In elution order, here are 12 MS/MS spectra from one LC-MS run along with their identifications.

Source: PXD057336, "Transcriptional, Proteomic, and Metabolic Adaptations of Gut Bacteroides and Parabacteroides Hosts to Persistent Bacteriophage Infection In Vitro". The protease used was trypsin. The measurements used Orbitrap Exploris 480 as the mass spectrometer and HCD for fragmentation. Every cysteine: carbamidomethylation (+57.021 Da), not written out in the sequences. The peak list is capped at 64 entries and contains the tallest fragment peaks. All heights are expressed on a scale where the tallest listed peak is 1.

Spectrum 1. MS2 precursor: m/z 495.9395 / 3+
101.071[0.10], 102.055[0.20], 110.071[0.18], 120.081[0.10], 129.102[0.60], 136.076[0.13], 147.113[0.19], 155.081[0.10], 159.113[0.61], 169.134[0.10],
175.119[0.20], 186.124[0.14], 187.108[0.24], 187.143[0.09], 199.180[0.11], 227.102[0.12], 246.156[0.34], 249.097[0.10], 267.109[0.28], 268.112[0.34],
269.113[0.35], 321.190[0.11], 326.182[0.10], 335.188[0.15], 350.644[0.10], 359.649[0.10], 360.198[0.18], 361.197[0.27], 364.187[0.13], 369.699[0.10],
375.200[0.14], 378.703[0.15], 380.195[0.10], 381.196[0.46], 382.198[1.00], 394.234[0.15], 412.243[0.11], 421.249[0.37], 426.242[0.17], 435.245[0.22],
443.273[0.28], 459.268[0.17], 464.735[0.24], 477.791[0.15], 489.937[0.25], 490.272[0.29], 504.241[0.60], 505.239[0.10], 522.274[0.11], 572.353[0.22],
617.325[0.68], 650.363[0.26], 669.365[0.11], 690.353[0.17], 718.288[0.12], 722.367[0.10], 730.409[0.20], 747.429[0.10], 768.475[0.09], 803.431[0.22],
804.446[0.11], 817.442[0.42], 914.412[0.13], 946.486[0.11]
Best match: RGTKPESLIEEAR
Probability correct: 99%
Monoisotopic mass: 1484.7947 Da
Protein match: PSP1 C-terminal domain-containing protein (DWX27_10870, A0AAQ0RTC3)
Measured neutral mass: 1484.797 Da
Order taken from the database: R1-K4
Peak annotations: 175.119 -> y1, 246.156 -> y2, 375.200 -> y3, 504.241 -> y4, 617.325 -> y5, 730.409 -> y6, 817.442 -> y7, 946.486 -> y8, 522.274 -> y9²⁺, 443.273 -> b4, 669.365 -> b6, 335.188 -> b6²⁺, 378.703 -> b7²⁺, 435.245 -> b8²⁺, 464.735 -> y8-H2O²⁺, 426.242 -> b4-NH3, 326.182 -> b6-H2O²⁺, 369.699 -> b7-H2O²⁺, 489.937 -> precursor-H2O³⁺, 102.055 -> imm E, 490.272 -> precursor-H2O³⁺ M+1

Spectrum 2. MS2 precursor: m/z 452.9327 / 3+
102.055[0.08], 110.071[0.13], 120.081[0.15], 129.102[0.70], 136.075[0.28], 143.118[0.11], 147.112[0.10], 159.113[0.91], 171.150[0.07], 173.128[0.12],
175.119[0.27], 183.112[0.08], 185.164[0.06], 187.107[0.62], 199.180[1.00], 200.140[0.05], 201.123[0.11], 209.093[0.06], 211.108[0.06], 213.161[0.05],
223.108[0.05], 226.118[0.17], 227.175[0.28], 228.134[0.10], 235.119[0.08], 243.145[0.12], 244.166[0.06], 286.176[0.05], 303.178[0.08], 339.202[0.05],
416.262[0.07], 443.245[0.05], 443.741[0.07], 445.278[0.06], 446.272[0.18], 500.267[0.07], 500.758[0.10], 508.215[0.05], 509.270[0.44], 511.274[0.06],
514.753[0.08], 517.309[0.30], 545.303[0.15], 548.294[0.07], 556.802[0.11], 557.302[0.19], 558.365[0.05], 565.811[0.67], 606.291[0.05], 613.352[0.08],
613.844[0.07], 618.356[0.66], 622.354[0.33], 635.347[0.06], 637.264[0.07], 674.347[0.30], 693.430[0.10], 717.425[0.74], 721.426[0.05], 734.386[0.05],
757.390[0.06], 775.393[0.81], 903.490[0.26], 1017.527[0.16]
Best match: IILNKTEELQR
Probability correct: 99%
Monoisotopic mass: 1355.7773 Da
Measured neutral mass: 1355.776 Da
Order taken from the database: none
Peak annotations: 175.119 -> y1, 303.178 -> y2, 416.262 -> y3, 545.303 -> y4, 674.347 -> y5, 775.393 -> y6, 903.490 -> y7, 1017.527 -> y8, 509.270 -> y8²⁺, 565.811 -> y9²⁺, 622.354 -> y10²⁺, 227.175 -> b2, 757.390 -> y6-H2O, 443.245 -> y7-H2O²⁺, 500.267 -> y8-H2O²⁺, 500.758 -> y8-NH3²⁺, 556.802 -> y9-H2O²⁺, 557.302 -> y9-NH3²⁺, 613.352 -> y10-H2O²⁺, 613.844 -> y10-NH3²⁺, 199.180 -> a2, 200.140 -> int(LN-CO), 228.134 -> int(LN), 243.145 -> int(NK), 102.055 -> imm E
Likely interfering peptide: SVVTASIAR [z=2] - 187.107 -> b2, 286.176 -> b3, 446.272 -> y4, 517.309 -> y5, 618.356 -> y6, 717.425 -> y7

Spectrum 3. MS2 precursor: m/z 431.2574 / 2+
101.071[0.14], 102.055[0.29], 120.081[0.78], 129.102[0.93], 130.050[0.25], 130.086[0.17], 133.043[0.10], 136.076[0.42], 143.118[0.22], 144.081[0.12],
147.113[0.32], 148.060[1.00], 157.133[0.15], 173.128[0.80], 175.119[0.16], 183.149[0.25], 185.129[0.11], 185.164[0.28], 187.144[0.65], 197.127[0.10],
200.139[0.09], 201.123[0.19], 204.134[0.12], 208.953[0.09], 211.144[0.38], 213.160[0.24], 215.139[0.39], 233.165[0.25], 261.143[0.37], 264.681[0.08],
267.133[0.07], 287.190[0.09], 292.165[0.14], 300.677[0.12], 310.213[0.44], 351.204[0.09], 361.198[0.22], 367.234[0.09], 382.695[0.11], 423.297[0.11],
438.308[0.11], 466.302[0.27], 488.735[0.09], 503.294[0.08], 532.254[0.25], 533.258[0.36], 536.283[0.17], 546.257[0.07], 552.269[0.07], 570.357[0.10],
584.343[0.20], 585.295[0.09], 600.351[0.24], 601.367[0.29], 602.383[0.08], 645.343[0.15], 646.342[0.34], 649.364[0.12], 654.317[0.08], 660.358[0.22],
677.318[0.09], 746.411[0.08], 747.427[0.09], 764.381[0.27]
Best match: YKPIVLE
Probability correct: 90%
Monoisotopic mass: 860.5008 Da
Measured neutral mass: 860.500 Da
Order taken from the database: Y1-K2, P3-V5
Peak annotations: 148.060 -> y1, 261.143 -> y2, 570.357 -> y5, 292.165 -> b2, 601.367 -> b5, 130.050 -> y1-H2O, 584.343 -> b5-NH3, 102.055 -> imm E, 136.076 -> imm Y

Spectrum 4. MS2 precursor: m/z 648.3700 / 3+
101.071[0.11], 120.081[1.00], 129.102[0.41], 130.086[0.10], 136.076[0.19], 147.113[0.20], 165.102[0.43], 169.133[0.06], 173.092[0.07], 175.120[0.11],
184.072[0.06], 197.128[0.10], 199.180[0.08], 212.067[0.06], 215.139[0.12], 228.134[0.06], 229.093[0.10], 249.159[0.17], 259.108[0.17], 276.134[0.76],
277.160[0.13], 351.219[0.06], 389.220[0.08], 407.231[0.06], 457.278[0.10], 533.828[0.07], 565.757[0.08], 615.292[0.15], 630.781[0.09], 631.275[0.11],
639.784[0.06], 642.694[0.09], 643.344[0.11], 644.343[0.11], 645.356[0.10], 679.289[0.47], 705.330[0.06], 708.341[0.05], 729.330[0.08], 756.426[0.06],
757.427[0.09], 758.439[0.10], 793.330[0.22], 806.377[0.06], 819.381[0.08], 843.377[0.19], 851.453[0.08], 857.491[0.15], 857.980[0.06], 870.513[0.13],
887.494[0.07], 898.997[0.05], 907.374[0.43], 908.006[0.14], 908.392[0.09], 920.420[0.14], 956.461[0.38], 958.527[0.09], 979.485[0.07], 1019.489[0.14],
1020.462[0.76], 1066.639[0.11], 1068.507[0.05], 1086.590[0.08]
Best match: KTSTQVLVQAADLRDAVK
Probability correct: 90%
Monoisotopic mass: 1942.0847 Da
Measured neutral mass: 1942.088 Da
Order taken from the database: T2-V6, A11-D12, L13-R14, D15-V17
Peak annotations: 147.113 -> y1, 351.219 -> y6²⁺, 887.494 -> y8, 958.527 -> y9, 1086.590 -> y10, 908.006 -> y17²⁺, 645.356 -> b6, 758.439 -> b7, 756.426 -> b14²⁺, 898.997 -> b17²⁺, 129.102 -> y1-H2O, 130.086 -> y1-NH3, 642.694 -> precursor-NH3³⁺, 101.071 -> imm Q
Likely interfering peptide: FQLNNPM(+15.99)MER [z=2] - 175.120 -> y1, 276.134 -> b2, 389.220 -> b3, 679.289 -> y5, 793.330 -> y6, 907.374 -> y7, 1020.462 -> y8

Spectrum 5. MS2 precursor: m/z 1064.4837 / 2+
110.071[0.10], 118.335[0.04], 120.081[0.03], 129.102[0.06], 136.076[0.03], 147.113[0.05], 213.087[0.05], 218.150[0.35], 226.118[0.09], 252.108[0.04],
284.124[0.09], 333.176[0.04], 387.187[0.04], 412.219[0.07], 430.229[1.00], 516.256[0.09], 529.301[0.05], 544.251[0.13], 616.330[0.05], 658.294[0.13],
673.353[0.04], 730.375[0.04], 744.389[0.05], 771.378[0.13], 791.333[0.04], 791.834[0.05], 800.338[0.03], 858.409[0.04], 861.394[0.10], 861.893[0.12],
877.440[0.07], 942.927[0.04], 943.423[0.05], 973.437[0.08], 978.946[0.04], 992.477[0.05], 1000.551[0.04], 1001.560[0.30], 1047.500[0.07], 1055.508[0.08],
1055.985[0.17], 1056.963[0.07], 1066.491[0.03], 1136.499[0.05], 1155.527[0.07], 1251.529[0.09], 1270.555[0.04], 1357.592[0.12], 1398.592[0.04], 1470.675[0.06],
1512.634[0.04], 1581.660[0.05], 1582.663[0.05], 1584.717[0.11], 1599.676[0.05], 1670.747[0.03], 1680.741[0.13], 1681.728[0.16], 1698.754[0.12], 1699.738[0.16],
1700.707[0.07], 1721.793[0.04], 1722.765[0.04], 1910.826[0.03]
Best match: ATAYHNLSDYDFNSVPDAK
Probability correct: 99%
Monoisotopic mass: 2126.9545 Da
Protein match: 6,7-dimethyl-8-ribityllumazine synthase (ribH, A0A139LV56)
Measured neutral mass: 2126.953 Da
Order taken from the database: A1-A3
Peak annotations: 147.113 -> y1, 218.150 -> y2, 333.176 -> y3, 430.229 -> y4, 529.301 -> y5, 616.330 -> y6, 730.375 -> y7, 877.440 -> y8, 992.477 -> y9, 1155.527 -> y10, 1270.555 -> y11, 1357.592 -> y12, 1470.675 -> y13, 1584.717 -> y14, 861.394 -> y15²⁺, 942.927 -> y16²⁺, 544.251 -> b5, 658.294 -> b6, 771.378 -> b7, 858.409 -> b8, 973.437 -> b9, 1136.499 -> b10, 1251.529 -> b11, 1398.592 -> b12, 1512.634 -> b13, 1599.676 -> b14, 800.338 -> b14²⁺, 1698.754 -> b15, 1910.826 -> b17, 129.102 -> y1-H2O, 412.219 -> y4-H2O, 226.118 -> b3-H2O, 1581.660 -> b14-H2O, 791.333 -> b14-H2O²⁺, 1680.741 -> b15-H2O, 516.256 -> a5, 1670.747 -> a15, 213.087 -> int(PD), 252.108 -> int(HN), 284.124 -> int(PDA), 110.071 -> imm H, 120.081 -> imm F, 136.076 -> imm Y, 791.834 -> b14-H2O²⁺ M+1, 861.893 -> y15²⁺ M+1, 943.423 -> y16²⁺ M+1, 1582.663 -> b14-H2O M+1

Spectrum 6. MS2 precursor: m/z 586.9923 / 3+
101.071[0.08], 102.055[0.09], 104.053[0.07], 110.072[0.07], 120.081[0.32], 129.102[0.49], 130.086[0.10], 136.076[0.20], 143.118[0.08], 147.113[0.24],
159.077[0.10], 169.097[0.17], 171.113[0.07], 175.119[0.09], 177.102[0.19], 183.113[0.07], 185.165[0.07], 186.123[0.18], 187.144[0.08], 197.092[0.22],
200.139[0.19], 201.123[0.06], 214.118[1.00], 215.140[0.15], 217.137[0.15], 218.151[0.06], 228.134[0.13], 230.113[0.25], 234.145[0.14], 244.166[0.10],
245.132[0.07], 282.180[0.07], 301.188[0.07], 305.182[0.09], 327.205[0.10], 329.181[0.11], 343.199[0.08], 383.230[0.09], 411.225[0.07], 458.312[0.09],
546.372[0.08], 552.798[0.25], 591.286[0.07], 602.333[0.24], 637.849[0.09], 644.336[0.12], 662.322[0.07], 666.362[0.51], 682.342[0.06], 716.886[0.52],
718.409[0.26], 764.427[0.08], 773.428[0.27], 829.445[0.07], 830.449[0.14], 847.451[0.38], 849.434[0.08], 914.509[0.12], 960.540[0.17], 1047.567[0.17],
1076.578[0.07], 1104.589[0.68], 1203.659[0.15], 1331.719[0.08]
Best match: VNLTGAVGSIEGDKLASK
Probability correct: 99%
Monoisotopic mass: 1757.9523 Da
Protein match: TonB-dependent receptor (DWX27_16325, A0AAQ0LMQ8)
Measured neutral mass: 1757.955 Da
Order taken from the database: G12-L15
Peak annotations: 147.113 -> y1, 234.145 -> y2, 305.182 -> y3, 718.409 -> y7, 847.451 -> y8, 960.540 -> y9, 1047.567 -> y10, 1104.589 -> y11, 552.798 -> y11²⁺, 1203.659 -> y12, 602.333 -> y12²⁺, 637.849 -> y13²⁺, 1331.719 -> y14, 666.362 -> y14²⁺, 716.886 -> y15²⁺, 773.428 -> y16²⁺, 830.449 -> y17²⁺, 214.118 -> b2, 327.205 -> b3, 129.102 -> y1-H2O, 130.086 -> y1-NH3, 201.123 -> y4-NH3²⁺, 829.445 -> y8-H2O, 764.427 -> y16-H2O²⁺, 197.092 -> b2-NH3, 411.225 -> b4-NH3, 186.123 -> a2, 143.118 -> int(AV-CO), 159.077 -> int(TG), 171.113 -> int(AV), 187.144 -> int(LT-CO), 200.139 -> int(NL-CO), 215.140 -> int(LT), 228.134 -> int(NL), 230.113 -> int(TGA), 329.181 -> int(NLT), 343.199 -> int(LTGA), 102.055 -> imm E

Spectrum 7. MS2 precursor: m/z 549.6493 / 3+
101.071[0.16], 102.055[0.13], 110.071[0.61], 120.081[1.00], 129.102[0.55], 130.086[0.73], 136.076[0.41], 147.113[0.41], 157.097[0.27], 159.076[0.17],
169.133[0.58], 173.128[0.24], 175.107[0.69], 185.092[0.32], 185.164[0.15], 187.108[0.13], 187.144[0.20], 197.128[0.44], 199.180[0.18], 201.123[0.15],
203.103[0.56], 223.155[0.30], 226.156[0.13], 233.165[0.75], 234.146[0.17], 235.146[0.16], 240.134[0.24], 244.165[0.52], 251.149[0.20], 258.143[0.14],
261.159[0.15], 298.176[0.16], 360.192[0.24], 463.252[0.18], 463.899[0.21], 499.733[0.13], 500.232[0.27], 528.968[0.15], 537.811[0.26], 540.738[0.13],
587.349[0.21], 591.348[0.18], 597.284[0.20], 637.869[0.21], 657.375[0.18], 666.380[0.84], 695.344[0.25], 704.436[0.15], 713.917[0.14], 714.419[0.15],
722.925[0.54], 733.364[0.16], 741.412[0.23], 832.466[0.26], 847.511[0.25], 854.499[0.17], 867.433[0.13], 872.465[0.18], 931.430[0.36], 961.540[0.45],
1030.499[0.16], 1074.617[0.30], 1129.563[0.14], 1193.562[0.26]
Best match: TTLGTVIEQIKTQSK
Probability correct: 99%
Monoisotopic mass: 1645.9251 Da
Measured neutral mass: 1645.926 Da
Order taken from the database: E8-Q9, T12-Q13
Peak annotations: 147.113 -> y1, 234.146 -> y2, 463.252 -> y4, 591.348 -> y5, 704.436 -> y6, 961.540 -> y8, 1074.617 -> y9, 537.811 -> y9²⁺, 587.349 -> y10²⁺, 637.869 -> y11²⁺, 666.380 -> y12²⁺, 722.925 -> y13²⁺, 203.103 -> b2, 129.102 -> y1-H2O, 130.086 -> y1-NH3, 657.375 -> y12-H2O²⁺, 713.917 -> y13-H2O²⁺, 714.419 -> y13-NH3²⁺, 185.092 -> b2-H2O, 298.176 -> b3-H2O, 175.107 -> a2, 240.134 -> int(GTV-H2O), 258.143 -> int(GTV), 101.071 -> imm Q, 102.055 -> imm E

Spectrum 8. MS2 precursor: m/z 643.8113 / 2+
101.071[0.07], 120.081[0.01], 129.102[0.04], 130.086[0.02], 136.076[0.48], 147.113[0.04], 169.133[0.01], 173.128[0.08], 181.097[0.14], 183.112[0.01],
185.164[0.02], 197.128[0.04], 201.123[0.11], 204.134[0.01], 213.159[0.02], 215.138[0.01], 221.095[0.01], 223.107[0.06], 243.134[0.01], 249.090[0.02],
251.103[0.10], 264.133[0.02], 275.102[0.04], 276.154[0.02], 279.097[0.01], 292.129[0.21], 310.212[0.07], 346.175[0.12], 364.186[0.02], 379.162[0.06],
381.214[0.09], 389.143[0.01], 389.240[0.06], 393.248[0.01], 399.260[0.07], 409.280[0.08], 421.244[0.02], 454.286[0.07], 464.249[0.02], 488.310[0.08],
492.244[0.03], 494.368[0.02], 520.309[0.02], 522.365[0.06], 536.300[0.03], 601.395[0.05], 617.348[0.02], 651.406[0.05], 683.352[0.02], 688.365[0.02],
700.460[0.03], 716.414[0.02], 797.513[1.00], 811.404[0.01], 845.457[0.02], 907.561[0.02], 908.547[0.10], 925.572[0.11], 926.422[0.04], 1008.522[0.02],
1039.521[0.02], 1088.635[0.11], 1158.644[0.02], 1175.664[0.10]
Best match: DYYEVLEVEK
Probability correct: 98%
Monoisotopic mass: 1285.6078 Da
Protein match: Chaperone protein DnaJ (dnaJ, A0A412XUR8)
Measured neutral mass: 1285.608 Da
Order taken from the database: D1-Y2, L6-V8
Peak annotations: 147.113 -> y1, 276.154 -> y2, 617.348 -> y5, 716.414 -> y6, 845.457 -> y7, 1008.522 -> y8, 279.097 -> b2, 129.102 -> y1-H2O, 130.086 -> y1-NH3, 251.103 -> a2, 136.076 -> imm Y

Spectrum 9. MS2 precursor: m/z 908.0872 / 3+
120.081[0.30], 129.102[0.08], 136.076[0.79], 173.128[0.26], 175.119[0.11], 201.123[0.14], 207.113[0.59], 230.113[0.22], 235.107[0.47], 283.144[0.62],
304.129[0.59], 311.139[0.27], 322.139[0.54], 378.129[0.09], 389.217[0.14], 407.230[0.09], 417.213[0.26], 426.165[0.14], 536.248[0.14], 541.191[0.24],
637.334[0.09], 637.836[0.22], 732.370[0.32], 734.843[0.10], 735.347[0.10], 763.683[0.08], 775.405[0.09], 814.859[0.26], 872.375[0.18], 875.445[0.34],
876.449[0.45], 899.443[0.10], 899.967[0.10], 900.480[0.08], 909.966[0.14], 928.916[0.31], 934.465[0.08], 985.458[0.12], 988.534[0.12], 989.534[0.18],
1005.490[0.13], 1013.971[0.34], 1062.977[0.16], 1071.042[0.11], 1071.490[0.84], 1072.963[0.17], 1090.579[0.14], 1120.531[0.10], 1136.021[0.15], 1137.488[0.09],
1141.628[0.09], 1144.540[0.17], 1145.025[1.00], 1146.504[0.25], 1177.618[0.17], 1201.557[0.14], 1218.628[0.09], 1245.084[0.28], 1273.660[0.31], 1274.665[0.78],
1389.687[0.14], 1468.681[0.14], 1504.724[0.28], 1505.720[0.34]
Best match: AYSIFNGILDCPNHDATTPVCGTAK
Probability correct: 99%
Monoisotopic mass: 2721.2527 Da
Measured neutral mass: 2721.240 Da
Order taken from the database: A1-Y2, I4-N6, P12-H14, D15-A16, P19-V20, C21-K25
Peak annotations: 536.248 -> y5, 732.370 -> y7, 417.213 -> y8²⁺, 934.465 -> y9, 1120.531 -> y11, 1468.681 -> y14, 734.843 -> y14²⁺, 814.859 -> y15²⁺, 872.375 -> y16²⁺, 928.916 -> y17²⁺, 985.458 -> y18²⁺, 1013.971 -> y19²⁺, 235.107 -> b2, 322.139 -> b3, 129.102 -> y1-H2O, 201.123 -> y2-NH3, 1136.021 -> y21-NH3²⁺, 304.129 -> b3-H2O, 735.347 -> b7-H2O, 207.113 -> a2, 230.113 -> int(GTA), 120.081 -> imm F, 136.076 -> imm Y
Likely interfering peptide: YFDDPSTITEEEVLR [z=2] - 175.119 -> y1, 311.139 -> b2, 426.165 -> b3, 541.191 -> b4, 875.445 -> y7, 988.534 -> y8, 1273.660 -> y11

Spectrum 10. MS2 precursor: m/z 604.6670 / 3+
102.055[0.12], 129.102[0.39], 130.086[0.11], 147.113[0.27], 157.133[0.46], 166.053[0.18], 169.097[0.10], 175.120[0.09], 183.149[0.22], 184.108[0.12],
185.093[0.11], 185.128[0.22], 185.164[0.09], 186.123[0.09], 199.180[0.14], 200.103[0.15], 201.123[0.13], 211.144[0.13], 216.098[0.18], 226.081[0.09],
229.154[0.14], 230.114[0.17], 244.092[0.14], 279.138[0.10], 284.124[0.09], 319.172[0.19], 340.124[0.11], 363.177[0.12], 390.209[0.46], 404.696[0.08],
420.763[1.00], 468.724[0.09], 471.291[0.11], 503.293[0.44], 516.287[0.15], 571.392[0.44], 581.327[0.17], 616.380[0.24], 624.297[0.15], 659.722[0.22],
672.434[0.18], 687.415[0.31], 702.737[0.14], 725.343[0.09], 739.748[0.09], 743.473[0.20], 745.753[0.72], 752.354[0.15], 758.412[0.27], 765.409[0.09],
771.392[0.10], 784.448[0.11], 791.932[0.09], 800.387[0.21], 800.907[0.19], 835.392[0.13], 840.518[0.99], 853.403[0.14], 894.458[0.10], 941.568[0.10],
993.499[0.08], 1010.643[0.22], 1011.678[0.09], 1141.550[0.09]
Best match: AGTPLSDGATTPADILAIK
Probability correct: 90%
Monoisotopic mass: 1810.9676 Da
Measured neutral mass: 1810.979 Da
Order taken from the database: A1-T3, P4-T10, D14-I18
Peak annotations: 147.113 -> y1, 672.434 -> y6, 743.473 -> y7, 840.518 -> y8, 420.763 -> y8²⁺, 941.568 -> y9, 471.291 -> y9²⁺, 791.932 -> y16²⁺, 230.114 -> b3, 129.102 -> y1-H2O, 130.086 -> y1-NH3, 624.297 -> b7-H2O, 752.354 -> b9-H2O, 853.403 -> b10-H2O, 244.092 -> int(DGA), 284.124 -> int(PAD), 581.327 -> int(PADILA)

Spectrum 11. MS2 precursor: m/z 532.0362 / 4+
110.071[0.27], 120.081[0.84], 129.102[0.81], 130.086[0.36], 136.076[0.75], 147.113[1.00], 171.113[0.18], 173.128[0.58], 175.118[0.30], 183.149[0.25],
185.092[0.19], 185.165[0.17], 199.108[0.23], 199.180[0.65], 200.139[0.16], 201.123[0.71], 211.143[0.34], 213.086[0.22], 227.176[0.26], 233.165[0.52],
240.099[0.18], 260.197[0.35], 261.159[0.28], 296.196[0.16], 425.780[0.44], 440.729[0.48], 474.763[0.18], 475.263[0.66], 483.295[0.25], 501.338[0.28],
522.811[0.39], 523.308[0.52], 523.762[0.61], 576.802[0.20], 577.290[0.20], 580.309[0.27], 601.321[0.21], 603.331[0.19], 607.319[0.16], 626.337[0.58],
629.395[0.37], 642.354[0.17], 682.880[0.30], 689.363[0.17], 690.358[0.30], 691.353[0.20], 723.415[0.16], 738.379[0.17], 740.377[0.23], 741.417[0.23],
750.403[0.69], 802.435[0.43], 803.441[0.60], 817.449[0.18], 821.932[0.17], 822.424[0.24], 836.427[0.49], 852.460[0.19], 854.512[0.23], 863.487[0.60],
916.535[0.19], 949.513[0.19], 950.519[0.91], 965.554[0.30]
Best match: QQLLDYIVSHAQKPDLEK
Probability correct: 90%
Monoisotopic mass: 2124.1215 Da
Protein match: site-specific DNA-methyltransferase (adenine-specific) (DW075_01165, A0A415G1J1)
Measured neutral mass: 2124.116 Da
Order taken from the database: Q1-L4, D5-Y6, S9-K13, P14-E17
Peak annotations: 147.113 -> y1, 601.321 -> y5, 576.802 -> y10²⁺, 626.337 -> y11²⁺, 682.880 -> y12²⁺, 821.932 -> y14²⁺, 483.295 -> b4, 129.102 -> y1-H2O, 130.086 -> y1-NH3, 240.099 -> b2-NH3, 580.309 -> b5-H2O, 690.358 -> b12-NH3²⁺, 802.435 -> b14-H2O²⁺, 110.071 -> imm H, 136.076 -> imm Y

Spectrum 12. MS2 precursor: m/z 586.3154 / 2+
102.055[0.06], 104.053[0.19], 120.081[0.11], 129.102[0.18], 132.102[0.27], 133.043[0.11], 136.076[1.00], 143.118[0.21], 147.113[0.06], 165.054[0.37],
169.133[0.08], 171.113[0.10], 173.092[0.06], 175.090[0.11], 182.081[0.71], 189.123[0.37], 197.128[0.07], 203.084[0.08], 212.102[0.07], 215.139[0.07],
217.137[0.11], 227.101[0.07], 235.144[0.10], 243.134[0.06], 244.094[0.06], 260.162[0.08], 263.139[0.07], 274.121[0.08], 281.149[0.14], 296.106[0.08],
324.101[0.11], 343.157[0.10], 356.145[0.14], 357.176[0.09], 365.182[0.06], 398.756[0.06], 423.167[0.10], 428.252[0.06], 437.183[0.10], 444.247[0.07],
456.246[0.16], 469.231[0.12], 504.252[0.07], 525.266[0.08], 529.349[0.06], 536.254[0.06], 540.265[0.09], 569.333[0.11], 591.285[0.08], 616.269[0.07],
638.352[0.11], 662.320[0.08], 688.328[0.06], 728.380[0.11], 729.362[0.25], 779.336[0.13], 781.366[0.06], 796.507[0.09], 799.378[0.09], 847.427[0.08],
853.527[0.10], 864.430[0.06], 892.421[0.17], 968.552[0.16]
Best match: ATGLTPEEIAGL
Probability correct: 90%
Monoisotopic mass: 1170.6132 Da
Measured neutral mass: 1170.616 Da
Order taken from the database: A1-T2, G3-T5, P6-E8
Peak annotations: 132.102 -> y1, 189.123 -> y2, 260.162 -> y3, 728.380 -> y7, 173.092 -> b2, 444.247 -> b5, 799.378 -> b8, 212.102 -> b3-H2O, 781.366 -> b8-H2O, 102.055 -> imm E
Likely interfering peptide: IGGEVLCYVY [z=2] - 171.113 -> b2, 182.081 -> y1, 281.149 -> y2, 357.176 -> b4, 456.246 -> b5, 569.333 -> b6, 729.362 -> b7, 892.421 -> b8